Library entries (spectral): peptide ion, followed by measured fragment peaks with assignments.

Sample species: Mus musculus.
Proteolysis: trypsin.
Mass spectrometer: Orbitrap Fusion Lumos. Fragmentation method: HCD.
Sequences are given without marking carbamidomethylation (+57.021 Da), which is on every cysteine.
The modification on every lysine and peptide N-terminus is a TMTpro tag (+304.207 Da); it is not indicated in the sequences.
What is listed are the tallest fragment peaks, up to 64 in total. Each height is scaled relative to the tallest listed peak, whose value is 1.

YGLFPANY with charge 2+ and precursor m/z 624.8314
110.071;0.242,
120.081;0.608 [F immonium],
136.076;0.381 [Y immonium],
139.086;0.116,
141.102;0.130,
147.571;0.061,
159.091;0.297,
167.081;0.270,
169.097;0.260,
178.374;0.117,
182.081;0.080 [y1+],
196.108;0.229,
199.071;0.113,
224.103;0.161,
230.170;0.185,
232.177;0.055,
233.180;0.093,
237.087;0.098,
238.118;0.090,
240.098;0.075,
250.118;0.055,
262.070;0.154,
264.134;0.127,
278.692;0.127,
279.097;0.174 [y2-NH3+],
279.178;0.153,
283.140;0.409 [internal-PAN],
284.124;0.295,
293.124;0.292,
296.124;0.158 [y2+],
305.214;0.506 [whole tag],
311.135;0.097,
323.225;0.077,
368.193;0.072,
388.161;0.088,
388.287;0.262,
392.246;0.056,
396.187;0.179,
406.172;0.068,
418.298;0.161,
420.241;0.083,
424.182;0.064,
426.246;0.188,
436.255;0.059,
440.282;0.096 [a1+],
451.319;0.248,
461.304;0.088,
464.213;0.135 [y4+],
468.278;0.203 [b1+],
475.320;0.063,
525.299;0.390 [b2+],
533.325;0.071,
541.802;0.110,
549.338;0.097,
588.402;0.084,
605.831;0.082,
610.388;0.377 [a3+],
616.362;0.129,
634.372;0.054,
637.380;0.059,
638.382;1.000 [b3+],
670.349;0.070,
757.455;0.286 [a4+],
785.451;0.814 [b4+]
Probability correct: 98%

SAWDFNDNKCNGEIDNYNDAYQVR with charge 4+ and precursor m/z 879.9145
120.081;0.393 [F immonium],
136.061;0.079,
136.075;0.175 [Y immonium],
159.091;0.082 [W immonium],
175.118;0.208 [y1+],
178.367;0.057,
178.374;0.229,
230.077;0.093 [internal-ND],
230.170;0.093,
233.180;0.051,
250.118;0.044 [internal-NY-CO],
274.187;0.106 [y2+],
278.113;0.045 [internal-NY],
301.114;0.071 [internal-NGE],
305.214;0.266 [whole tag],
323.225;0.058,
388.287;0.278,
392.246;0.167 [b1+],
393.140;0.065 [internal-DNY],
402.246;0.111 [y3+],
451.319;0.168,
463.283;0.291 [b2+],
508.002;0.047,
557.286;0.071,
565.308;0.156 [y4+],
635.331;0.074,
636.345;0.435 [y5+],
649.362;0.197 [b3+],
732.419;0.051,
751.371;0.260 [y6+],
752.901;0.064,
753.153;0.049,
763.387;0.060,
764.388;1.000 [b4+],
829.941;0.097,
835.425;0.075 [b9-NH3++],
843.440;0.044,
843.940;0.149 [b9++],
851.491;0.067,
861.502;0.054,
865.414;0.473 [y7+],
883.462;0.042 [a5+],
911.456;0.144 [b5+],
923.951;0.043 [b10++],
980.974;0.066 [b11++],
1011.452;0.046 [y8-NH3+],
1025.499;0.069 [b6+],
1028.477;0.208 [y8+],
1060.008;0.054,
1065.493;0.072 [b13-NH3++],
1074.006;0.169 [b13++],
1123.518;0.053,
1125.492;0.056 [y9-NH3+],
1140.526;0.116 [b7+],
1142.519;0.276 [y9+],
1189.061;0.043 [y17++],
1240.520;0.143 [y10-NH3+],
1254.577;0.060 [b8+],
1257.547;0.383 [y10+],
1271.593;0.045,
1353.607;0.043 [y11-NH3+],
1370.628;0.106 [y11+],
1371.632;0.106 [y11+ M+1],
1556.690;0.060 [y13+]
Probability correct: 99%

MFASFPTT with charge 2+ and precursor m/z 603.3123
110.071;0.041,
120.065;0.037 [y1+],
120.081;0.645 [F immonium],
136.076;0.024,
139.087;0.048,
145.097;0.026,
166.086;0.089,
171.113;0.336 [internal-PT-CO],
178.370;0.084,
181.097;0.062 [internal-PT-H2O],
185.092;0.142,
199.107;0.529 [internal-PT],
203.102;0.093 [y2-H2O+],
213.087;0.052,
217.133;0.026,
221.113;0.216 [y2+],
230.170;0.088,
231.097;0.110,
233.180;0.025,
237.123;0.024,
282.145;0.290,
288.134;0.038,
300.155;0.171 [y3-H2O+],
300.195;0.033,
305.214;0.164 [whole tag],
318.166;0.516 [y3+],
334.724;0.125,
344.160;0.028,
362.194;0.037,
362.248;0.062,
362.582;0.338,
371.914;0.085,
388.288;0.028,
390.303;0.065,
408.259;0.108 [a1+],
417.295;0.031,
418.298;0.313,
435.252;0.033,
436.254;0.564 [b1+],
451.319;0.028,
474.330;0.025,
508.339;0.050,
508.840;0.190,
530.361;0.125,
532.251;0.039,
555.327;0.079 [a2+],
557.367;0.031,
571.388;0.027,
575.292;0.034,
583.322;0.492 [b2+],
599.383;0.039,
626.364;0.077 [a3+],
653.358;0.030,
654.359;0.599 [b3+],
711.381;0.041,
713.396;0.187 [a4+],
722.377;0.038,
723.380;0.737 [b4-H2O+],
740.389;0.064,
741.391;1.000 [b4+],
842.453;0.115,
860.463;0.297 [a5+],
870.448;0.212 [b5-H2O+],
888.459;0.190 [b5+]
Probability correct: 99%

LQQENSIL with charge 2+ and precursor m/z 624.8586
110.071;0.063,
120.081;0.062,
136.062;0.083,
136.075;0.086,
155.118;0.045,
173.128;0.124 [internal-SI-CO],
178.372;0.108,
184.071;0.103 [internal-NS-H2O],
195.655;0.035,
201.123;0.054 [internal-SI],
202.082;0.129 [internal-NS],
226.082;0.041 [internal-EN-H2O],
230.170;0.110,
233.180;0.036,
240.097;0.102 [internal-QE-H2O],
241.081;0.082,
244.092;0.038 [internal-EN],
245.186;0.103 [y2+],
258.108;0.102 [internal-QE],
273.682;0.233,
282.195;0.132,
295.103;0.066,
305.214;0.151 [whole tag],
313.114;0.098,
323.224;0.072,
324.118;0.044,
337.711;0.115,
352.113;0.073,
388.287;0.049,
390.303;0.127 [a1+],
402.232;0.118,
418.298;0.867 [b1+],
423.161;0.033,
424.146;0.071,
434.256;0.042,
435.324;0.062,
451.319;0.175,
452.282;0.068,
476.738;0.037,
485.251;0.101,
485.745;0.032,
493.764;0.219,
494.258;0.116,
502.769;0.196,
509.344;0.040,
518.362;0.060 [a2+],
545.353;0.058,
546.356;1.000 [b2+],
563.383;0.053,
596.336;0.049,
646.419;0.075 [a3+],
657.387;0.070 [b3-NH3+],
674.414;0.641 [b3+],
706.878;0.116,
775.462;0.079 [a4+],
786.431;0.051 [b4-NH3+],
803.456;0.486 [b4+],
917.499;0.195 [b5+],
942.533;0.035,
976.536;0.082 [a6+],
986.520;0.493 [b6-H2O+],
1004.530;0.247 [b6+],
1087.600;0.090,
1093.617;0.056
Probability correct: 99%